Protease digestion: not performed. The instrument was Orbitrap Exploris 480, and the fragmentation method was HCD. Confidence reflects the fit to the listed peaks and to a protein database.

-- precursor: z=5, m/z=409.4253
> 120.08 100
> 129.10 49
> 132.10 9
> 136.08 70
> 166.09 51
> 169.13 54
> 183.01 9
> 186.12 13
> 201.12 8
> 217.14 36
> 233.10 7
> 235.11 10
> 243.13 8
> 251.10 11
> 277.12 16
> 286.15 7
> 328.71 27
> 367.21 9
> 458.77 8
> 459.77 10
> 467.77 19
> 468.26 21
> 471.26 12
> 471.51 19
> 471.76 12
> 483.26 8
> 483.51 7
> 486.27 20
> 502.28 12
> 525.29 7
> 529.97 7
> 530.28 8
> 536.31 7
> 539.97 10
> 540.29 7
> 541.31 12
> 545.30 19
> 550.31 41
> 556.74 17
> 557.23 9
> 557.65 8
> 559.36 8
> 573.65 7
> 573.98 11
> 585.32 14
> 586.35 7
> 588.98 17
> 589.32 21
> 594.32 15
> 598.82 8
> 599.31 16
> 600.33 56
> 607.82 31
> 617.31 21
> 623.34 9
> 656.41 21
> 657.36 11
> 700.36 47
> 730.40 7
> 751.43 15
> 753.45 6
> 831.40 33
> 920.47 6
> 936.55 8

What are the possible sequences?
1) LMERLSVDYGKKSKLEF 99%

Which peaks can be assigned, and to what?
120.08: immonium F | 136.08: immonium Y | 166.09: y1 | 186.12: internal-GK | 201.12: internal-LS | 217.14: a2 | 243.13: internal-LE | 277.12: y2-H2O | 286.15: internal-ER | 367.21: y9 3+ | 459.77: y8-H2O 2+ | 486.27: internal-ERLS | 536.31: y4 | 541.31: y9-H2O 2+ | 550.31: y9 2+ | 598.82: y10-H2O 2+ | 599.31: y10-NH3 2+ | 600.33: y15 3+ | 607.82: y10 2+ | 623.34: y5 | 657.36: y11 2+ | 730.40: b6 | 751.43: y6 | 936.55: y8

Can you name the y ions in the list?
y1, y4, y5, y6, y8, y9, y10, y11 and y15.

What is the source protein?
Tubulin alpha-1A chain (TUBA1A, Q71U36, Homo sapiens), residues 153 to 169; the same sequence is also encoded elsewhere (other genes: 4).